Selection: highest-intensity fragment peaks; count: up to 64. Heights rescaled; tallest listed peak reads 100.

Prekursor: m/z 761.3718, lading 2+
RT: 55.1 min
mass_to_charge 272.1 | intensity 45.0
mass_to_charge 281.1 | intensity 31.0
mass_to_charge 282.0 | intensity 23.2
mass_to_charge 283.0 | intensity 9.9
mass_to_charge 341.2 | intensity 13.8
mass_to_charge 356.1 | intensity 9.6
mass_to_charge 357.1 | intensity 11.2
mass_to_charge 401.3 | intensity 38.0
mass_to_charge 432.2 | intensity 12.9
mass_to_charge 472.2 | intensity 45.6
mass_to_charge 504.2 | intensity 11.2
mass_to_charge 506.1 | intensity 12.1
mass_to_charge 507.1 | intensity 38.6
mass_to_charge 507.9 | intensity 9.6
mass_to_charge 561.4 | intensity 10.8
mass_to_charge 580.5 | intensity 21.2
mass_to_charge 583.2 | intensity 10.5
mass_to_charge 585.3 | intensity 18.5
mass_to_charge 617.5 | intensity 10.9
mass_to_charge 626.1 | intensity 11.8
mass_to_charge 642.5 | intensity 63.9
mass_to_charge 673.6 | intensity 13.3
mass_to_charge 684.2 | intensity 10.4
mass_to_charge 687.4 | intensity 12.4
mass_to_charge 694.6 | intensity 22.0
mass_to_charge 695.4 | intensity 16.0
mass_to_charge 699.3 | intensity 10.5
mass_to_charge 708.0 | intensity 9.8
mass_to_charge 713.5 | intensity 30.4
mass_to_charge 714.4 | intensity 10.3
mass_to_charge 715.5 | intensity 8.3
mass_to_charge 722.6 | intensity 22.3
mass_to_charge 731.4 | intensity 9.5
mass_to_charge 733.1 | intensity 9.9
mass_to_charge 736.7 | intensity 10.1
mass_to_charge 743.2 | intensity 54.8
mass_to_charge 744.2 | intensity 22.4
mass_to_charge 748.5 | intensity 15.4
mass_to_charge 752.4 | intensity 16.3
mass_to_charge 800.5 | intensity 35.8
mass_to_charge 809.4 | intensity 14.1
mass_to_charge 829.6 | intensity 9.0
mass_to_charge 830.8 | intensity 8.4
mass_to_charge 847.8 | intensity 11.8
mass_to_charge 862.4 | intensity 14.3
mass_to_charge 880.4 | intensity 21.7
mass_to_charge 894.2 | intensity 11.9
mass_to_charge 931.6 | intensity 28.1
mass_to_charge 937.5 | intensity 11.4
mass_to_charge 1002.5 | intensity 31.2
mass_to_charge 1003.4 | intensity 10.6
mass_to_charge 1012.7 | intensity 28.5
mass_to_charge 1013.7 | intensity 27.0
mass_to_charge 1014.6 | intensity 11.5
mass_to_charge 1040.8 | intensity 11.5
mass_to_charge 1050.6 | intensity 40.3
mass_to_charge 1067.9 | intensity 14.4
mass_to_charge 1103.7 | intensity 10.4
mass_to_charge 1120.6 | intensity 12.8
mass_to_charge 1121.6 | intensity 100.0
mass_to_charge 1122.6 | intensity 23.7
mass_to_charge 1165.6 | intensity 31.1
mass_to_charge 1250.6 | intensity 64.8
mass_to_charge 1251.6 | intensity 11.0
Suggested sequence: GDAIYAMSAGIAEPR
Estimated probability: 0.99
PTMs: none | Chemical formula: C65H104N18O22S | Monoisotopic mass: 1520.7293 Da | Cleavages seen: 11 of 14 | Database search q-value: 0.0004 | Source protein: ABC-type glycerol-3-phosphate transport system, substrate-binding protein (SAMN02745229_03866, A0A1M6F844) | Location: 193-207 | Neutral mass: 1520.729 Da
Annotated peaks:
272.1 → y2
401.3 → y3
472.2 → y4
585.3 → y5
642.5 → y6
713.5 → y7
800.5 → y8
931.6 → y9
1002.5 → y10
1165.6 → y11
733.1 → y14++
809.4 → b8
880.4 → b9
937.5 → b10
1050.6 → b11
1121.6 → b12
1250.6 → b13
862.4 → b9-H2O
752.4 → parent-H2O++
714.4 → y7 13C
1003.4 → y10 13C
1122.6 → b12 13C
1251.6 → b13 13C

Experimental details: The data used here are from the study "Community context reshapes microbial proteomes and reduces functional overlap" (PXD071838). The protease here was trypsin. The method of fragmentation was CID. Low-resolution MS/MS; allow 0.5 m/z on fragment masses.